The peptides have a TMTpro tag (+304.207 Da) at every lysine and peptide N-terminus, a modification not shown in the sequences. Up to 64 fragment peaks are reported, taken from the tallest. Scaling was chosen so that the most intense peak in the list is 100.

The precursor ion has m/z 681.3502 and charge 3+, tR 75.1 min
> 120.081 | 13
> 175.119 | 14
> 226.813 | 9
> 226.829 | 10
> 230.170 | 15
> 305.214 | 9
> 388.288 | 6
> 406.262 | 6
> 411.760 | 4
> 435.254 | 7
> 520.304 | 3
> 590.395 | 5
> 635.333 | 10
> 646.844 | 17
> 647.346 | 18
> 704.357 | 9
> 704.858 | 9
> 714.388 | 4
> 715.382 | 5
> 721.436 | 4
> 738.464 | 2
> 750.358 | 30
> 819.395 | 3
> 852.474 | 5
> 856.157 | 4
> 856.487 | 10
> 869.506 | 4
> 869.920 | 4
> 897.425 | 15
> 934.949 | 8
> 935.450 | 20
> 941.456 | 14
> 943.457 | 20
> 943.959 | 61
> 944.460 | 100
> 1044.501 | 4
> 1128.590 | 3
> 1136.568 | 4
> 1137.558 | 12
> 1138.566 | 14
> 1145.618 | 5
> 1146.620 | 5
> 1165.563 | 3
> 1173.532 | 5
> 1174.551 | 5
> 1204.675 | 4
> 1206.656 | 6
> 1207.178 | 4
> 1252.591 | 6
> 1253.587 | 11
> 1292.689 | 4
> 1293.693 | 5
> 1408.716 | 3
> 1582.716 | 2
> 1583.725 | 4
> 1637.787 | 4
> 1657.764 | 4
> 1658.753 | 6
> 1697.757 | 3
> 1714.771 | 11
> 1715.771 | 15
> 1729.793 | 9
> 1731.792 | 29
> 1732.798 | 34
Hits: {"TNDDFFEMMKR": "99%"}
PTMs: only the fixed ones | Monoisotopic mass: 2041.0258 Da | Matched intensity: 30%
Annotated peaks:
> 120.081 | 13 "imm F"
> 175.119 | 14 "y(1)"
> 226.813 | 9 "unknown"
> 226.829 | 10 "unknown"
> 230.170 | 15 "unknown"
> 305.214 | 9 "tag ion"
> 388.288 | 6 "unknown"
> 406.262 | 6 "b(1)"
> 411.760 | 4 "unknown"
> 435.254 | 7 "y(4)++"
> 520.304 | 3 "b(2)"
> 590.395 | 5 "y(2)-NH3"
> 635.333 | 10 "b(3)"
> 646.844 | 17 "y(7)++"
> 647.346 | 18 "y(7)++ isotope"
> 704.357 | 9 "y(8)++"
> 704.858 | 9 "y(8)++ isotope"
> 714.388 | 4 "unknown"
> 715.382 | 5 "unknown"
> 721.436 | 4 "y(3)-NH3"
> 738.464 | 2 "y(3)"
> 750.358 | 30 "b(4)"
> 819.395 | 3 "unknown"
> 852.474 | 5 "y(4)-NH3"
> 856.157 | 4 "unknown"
> 856.487 | 10 "unknown"
> 869.506 | 4 "y(4)"
> 869.920 | 4 "unknown"
> 897.425 | 15 "b(5)"
> 934.949 | 8 "unknown"
> 935.450 | 20 "unknown"
> 941.456 | 14 "unknown"
> 943.457 | 20 "unknown"
> 943.959 | 61 "unknown"
> 944.460 | 100 "unknown"
> 1044.501 | 4 "b(6)"
> 1128.590 | 3 "y(6)-NH3"
> 1136.568 | 4 "unknown"
> 1137.558 | 12 "unknown"
> 1138.566 | 14 "unknown"
> 1145.618 | 5 "y(6)"
> 1146.620 | 5 "y(6) isotope"
> 1165.563 | 3 "unknown"
> 1173.532 | 5 "b(7)"
> 1174.551 | 5 "unknown"
> 1204.675 | 4 "unknown"
> 1206.656 | 6 "unknown"
> 1207.178 | 4 "unknown"
> 1252.591 | 6 "unknown"
> 1253.587 | 11 "unknown"
> 1292.689 | 4 "y(7)"
> 1293.693 | 5 "y(7) isotope"
> 1408.716 | 3 "unknown"
> 1582.716 | 2 "unknown"
> 1583.725 | 4 "unknown"
> 1637.787 | 4 "unknown"
> 1657.764 | 4 "unknown"
> 1658.753 | 6 "unknown"
> 1697.757 | 3 "unknown"
> 1714.771 | 11 "unknown"
> 1715.771 | 15 "unknown"
> 1729.793 | 9 "unknown"
> 1731.792 | 29 "unknown"
> 1732.798 | 34 "unknown"

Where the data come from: The proteins were cleaved with trypsin. Tandem mass spectra were obtained on Orbitrap Fusion Lumos.